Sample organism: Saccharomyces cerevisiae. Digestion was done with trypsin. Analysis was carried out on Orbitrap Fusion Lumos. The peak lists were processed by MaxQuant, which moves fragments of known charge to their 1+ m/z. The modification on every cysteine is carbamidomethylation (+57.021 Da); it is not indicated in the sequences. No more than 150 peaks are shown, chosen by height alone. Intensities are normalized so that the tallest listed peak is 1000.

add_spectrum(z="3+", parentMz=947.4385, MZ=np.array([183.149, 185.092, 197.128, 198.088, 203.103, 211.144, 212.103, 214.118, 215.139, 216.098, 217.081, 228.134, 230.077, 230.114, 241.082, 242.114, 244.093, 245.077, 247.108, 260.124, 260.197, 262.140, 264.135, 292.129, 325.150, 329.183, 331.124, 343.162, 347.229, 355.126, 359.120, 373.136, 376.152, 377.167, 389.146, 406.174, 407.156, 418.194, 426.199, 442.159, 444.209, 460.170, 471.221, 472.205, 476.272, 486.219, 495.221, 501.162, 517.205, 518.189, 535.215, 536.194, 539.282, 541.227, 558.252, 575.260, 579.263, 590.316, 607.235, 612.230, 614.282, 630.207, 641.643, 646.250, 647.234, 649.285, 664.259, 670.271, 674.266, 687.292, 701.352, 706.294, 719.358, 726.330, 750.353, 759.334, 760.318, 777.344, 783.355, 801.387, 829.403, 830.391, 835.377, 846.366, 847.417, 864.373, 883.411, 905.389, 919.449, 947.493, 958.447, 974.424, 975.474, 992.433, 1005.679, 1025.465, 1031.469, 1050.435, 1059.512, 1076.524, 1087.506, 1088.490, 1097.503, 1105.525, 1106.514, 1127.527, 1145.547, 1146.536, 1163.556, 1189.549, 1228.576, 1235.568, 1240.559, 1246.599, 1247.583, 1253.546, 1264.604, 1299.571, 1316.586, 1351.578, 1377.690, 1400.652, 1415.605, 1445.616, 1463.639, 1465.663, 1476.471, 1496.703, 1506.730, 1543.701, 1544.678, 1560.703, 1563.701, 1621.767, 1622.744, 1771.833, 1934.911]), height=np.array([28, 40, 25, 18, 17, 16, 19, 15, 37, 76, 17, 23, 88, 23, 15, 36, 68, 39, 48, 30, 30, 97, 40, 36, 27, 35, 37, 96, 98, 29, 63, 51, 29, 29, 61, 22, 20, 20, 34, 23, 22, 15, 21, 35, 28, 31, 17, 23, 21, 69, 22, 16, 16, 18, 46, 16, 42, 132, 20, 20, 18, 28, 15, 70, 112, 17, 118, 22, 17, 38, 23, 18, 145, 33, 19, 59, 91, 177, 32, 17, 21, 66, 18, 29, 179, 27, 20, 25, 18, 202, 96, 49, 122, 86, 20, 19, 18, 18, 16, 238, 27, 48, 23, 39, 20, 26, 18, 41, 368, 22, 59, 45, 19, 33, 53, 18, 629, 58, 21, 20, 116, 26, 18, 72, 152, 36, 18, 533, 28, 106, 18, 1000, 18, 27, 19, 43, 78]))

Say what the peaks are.
260.20 y2 +IK | 347.23 y3 +S | 476.27 y4 +E | 590.32 y5 +N | 719.36 y6 +E | 847.42 y7 +Q | 975.47 y8 +Q | 1076.52 y9 +T | 1163.56 y10 +S | 1264.60 y11 +T | 1377.69 y12 +I | 1506.73 y13 +E | 1621.77 y14 +D | 292.13 b2 +QY | 406.17 b3 +N | 535.22 b4 +E | 664.26 b5 +E | 777.34 b6 +I | 864.37 b7 +S | 992.43 b8 +Q | 1105.53 b9 +L | 1463.64 b12 +NDE | 701.35 y6-H2O | 829.40 y7-H2O | 830.39 y7-NH3 | 958.45 y8-NH3 | 1145.55 y10-H2O | 1146.54 y10-NH3 | 1246.60 y11-H2O | 1247.58 y11-NH3 | 389.15 b3-NH3 | 517.21 b4-H2O | 518.19 b4-NH3 | 646.25 b5-H2O | 647.23 b5-NH3 | 759.33 b6-H2O | 760.32 b6-NH3 | 846.37 b7-H2O | 974.42 b8-H2O | 1087.51 b9-H2O | 1088.49 b9-NH3 | 1316.59 b11-H2O | 1445.62 b12-H2O | 264.14 a2 | 197.13 int IT-H2O | 198.09 int SQ-H2O | 212.10 int TQ-H2O | 215.14 int IT | 216.10 int SQ | 217.08 int ES | 228.13 int LN | 230.08 int ND | 230.11 int TQ | 244.09 int NE | 245.08 int DE | 329.18 int ISQ | 331.12 int NES | 343.16 int LND | 355.13 int NEE-H2O | 359.12 int NDE | 373.14 int NEE | 407.16 int YNE | 418.19 int TSTQ | 444.21 int NESI | 460.17 int ENES | 471.22 int QLND | 472.21 int LNDE | 486.22 int NEEI

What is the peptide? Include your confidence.
QYNEEISQLNDEITSTQQENESIK 0.99

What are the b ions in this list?
b2, b3, b4, b5, b6, b7, b8, b9 and b12.

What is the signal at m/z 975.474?
Peak at m/z 975.474, assigned y8: the last 8 residues (QQENESIK), charge 1+.

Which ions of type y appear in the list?
y2, y3, y4, y5, y6, y7, y8, y9, y10, y11, y12, y13 and y14.

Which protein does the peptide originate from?
Intracellular protein transport protein USO1 (USO1, P25386), residues 1174 to 1197.